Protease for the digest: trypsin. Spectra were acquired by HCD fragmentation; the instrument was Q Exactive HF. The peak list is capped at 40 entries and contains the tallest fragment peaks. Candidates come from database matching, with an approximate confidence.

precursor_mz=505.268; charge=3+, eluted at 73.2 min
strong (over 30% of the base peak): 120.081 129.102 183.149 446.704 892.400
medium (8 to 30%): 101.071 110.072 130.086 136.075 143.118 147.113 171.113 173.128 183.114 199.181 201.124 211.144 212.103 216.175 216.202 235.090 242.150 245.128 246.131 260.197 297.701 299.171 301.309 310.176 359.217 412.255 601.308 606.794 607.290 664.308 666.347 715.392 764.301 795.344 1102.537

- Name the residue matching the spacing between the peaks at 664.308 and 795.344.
  The difference is 131.036, which corresponds to methionine (M), residue mass 131.040.

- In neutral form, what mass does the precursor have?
  The expression (m/z − 1.00728) × 3 evaluates to 1512.782 Da.

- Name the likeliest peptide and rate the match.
    LGIQPIPMMDRDK (confidence 0.99)

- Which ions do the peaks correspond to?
  Imm-Q: 101.071
y1-H2O: 129.102
y1-NH3: 130.086
a2: 143.118
y1: 147.113
b2: 171.113
int. PI-CO: 183.149
int. PI: 211.144
int. IQ: 242.150
int. GIQ: 299.171
b4: 412.255
y7^2: 446.704
y10-H2O^2: 606.794
y10-NH3^2: 607.290
y5: 664.308
y6: 795.344
y7: 892.400
y9: 1102.537

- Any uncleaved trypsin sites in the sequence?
  After R11; 1 in total.

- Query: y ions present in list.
  y1, y5, y6, y7 and y9.